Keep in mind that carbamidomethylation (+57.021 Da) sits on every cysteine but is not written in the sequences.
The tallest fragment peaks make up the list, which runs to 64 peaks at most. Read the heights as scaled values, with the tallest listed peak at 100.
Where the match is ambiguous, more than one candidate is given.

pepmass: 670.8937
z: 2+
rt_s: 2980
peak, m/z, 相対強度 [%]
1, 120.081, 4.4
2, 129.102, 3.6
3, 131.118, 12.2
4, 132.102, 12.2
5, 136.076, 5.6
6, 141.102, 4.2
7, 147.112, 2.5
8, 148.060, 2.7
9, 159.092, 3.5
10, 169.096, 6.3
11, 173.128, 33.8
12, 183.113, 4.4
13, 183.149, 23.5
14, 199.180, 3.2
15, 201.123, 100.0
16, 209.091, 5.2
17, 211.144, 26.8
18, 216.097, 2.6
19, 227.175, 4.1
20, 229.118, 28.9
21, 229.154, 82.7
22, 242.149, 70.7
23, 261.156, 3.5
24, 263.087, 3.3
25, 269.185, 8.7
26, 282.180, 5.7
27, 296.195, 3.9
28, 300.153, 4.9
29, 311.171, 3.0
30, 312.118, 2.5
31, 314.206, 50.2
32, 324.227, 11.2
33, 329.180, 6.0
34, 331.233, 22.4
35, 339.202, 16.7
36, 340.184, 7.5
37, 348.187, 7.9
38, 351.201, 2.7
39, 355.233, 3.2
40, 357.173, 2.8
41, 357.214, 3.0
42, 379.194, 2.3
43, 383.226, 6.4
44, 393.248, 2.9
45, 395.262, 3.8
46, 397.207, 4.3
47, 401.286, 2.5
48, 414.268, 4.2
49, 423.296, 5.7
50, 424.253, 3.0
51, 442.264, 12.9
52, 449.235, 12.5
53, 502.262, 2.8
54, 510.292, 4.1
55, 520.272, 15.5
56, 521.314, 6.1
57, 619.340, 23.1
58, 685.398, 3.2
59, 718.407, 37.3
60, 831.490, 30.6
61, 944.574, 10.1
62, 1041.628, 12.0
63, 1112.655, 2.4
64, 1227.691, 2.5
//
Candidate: LDAPLIVVATSGGK (confident)
Mods: none; Theoretical neutral mass: 1339.7711 Da; Precursor mass error: +1.3 ppm; Backbone bonds with an ion: 12 of 13; Residues the ladder does not order: none
Peak labels:
129.102,y1-18
147.112,y1
201.123,a2
229.118,b2
261.156,y3
282.180,internal-APL
300.153,b3
324.227,internal-PLI
348.187,y4
379.194,b4-18
395.262,internal-APLI
397.207,b4
423.296,internal-PLIV
449.235,y5
502.262,y6-18
510.292,b5
520.272,y6
521.314,y11(2+)
619.340,y7
718.407,y8
831.490,y9
944.574,y10
1041.628,y11
1112.655,y12
1227.691,y13

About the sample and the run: The protease here was trypsin. Data were collected with HCD fragmentation on Q Exactive.